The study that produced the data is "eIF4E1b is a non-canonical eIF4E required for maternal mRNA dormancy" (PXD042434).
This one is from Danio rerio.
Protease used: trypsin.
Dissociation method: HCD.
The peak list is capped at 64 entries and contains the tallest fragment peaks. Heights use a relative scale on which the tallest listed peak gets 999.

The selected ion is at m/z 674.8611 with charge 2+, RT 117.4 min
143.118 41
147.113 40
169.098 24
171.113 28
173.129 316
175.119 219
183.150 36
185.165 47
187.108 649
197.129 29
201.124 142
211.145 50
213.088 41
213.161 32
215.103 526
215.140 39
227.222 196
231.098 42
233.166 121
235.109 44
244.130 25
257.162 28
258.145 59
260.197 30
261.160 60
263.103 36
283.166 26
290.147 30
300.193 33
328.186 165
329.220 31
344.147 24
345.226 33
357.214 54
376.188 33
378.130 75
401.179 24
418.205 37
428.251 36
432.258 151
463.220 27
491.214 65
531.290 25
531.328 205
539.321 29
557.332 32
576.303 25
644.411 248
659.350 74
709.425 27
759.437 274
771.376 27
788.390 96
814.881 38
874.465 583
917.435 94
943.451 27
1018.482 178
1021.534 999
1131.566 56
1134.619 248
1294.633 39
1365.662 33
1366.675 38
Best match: DVIFDDIVSAVR (prob. 99%)
PTMs: none
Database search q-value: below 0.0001
Source protein: Cancer-related nucleoside-triphosphatase (ntpcr, Q6DBV6)
Protein's organism: Danio rerio
Residues whose order the peaks leave open: D1-V2, A10-V11
Annotated peaks:
175.119 → y1
345.226 → y3
432.258 → y4
531.328 → y5
644.411 → y6
759.437 → y7
874.465 → y8
1021.534 → y9
1134.619 → y10
215.103 → b2
328.186 → b3
257.162 → y2-NH3
187.108 → a2
300.193 → a3
143.118 → internal AV-CO
171.113 → internal AV
185.165 → internal VI-CO
213.161 → internal VI
233.166 → internal IF-CO
235.109 → internal FD-CO
258.145 → internal VSA
261.160 → internal IF
263.103 → internal FD
344.147 → internal DDI
357.214 → internal VSAV
376.188 → internal IFD
378.130 → internal FDD
491.214 → internal IFDD